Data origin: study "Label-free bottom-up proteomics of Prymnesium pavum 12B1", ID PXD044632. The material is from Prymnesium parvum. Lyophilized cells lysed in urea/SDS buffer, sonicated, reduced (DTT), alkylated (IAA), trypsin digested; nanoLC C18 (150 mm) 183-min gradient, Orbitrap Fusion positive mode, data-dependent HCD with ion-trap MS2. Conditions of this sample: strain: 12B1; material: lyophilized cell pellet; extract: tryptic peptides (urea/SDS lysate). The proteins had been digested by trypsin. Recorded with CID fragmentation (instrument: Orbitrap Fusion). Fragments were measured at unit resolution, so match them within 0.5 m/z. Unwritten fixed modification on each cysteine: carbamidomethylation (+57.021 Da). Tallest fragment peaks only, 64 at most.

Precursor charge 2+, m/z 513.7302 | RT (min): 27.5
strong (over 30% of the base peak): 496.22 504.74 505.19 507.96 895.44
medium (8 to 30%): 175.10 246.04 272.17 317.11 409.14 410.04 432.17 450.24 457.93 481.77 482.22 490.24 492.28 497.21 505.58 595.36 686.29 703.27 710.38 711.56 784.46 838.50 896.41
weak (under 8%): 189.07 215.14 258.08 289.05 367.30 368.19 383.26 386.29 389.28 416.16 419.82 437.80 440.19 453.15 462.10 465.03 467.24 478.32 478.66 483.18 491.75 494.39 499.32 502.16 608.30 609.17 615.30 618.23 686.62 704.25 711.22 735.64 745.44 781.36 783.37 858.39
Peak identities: y4 = 494.39, y5 +T = 595.36, y6 +D = 710.38, y7 +A = 781.36, y8 +G = 838.50, y8^2 = 419.82, y9 +G = 895.44, b2 +MG = 189.07, b3 +G = 246.04, b4 +A = 317.11, b5 +D = 432.17, y3-H2O = 389.28, p-H2O^2 = 504.74, y6+i = 711.22, y9+i = 896.41
Putative peptide: MGGADTSM(ox)LK [confident, 99%]
Modified residues: oxidation on M8; Protein match: enoyl-CoA hydratase (AB1Y20_000089, A0AB34K5D5); Protein positions: 592-601; Protein's organism: Prymnesium parvum; Observed mass: 1025.446 Da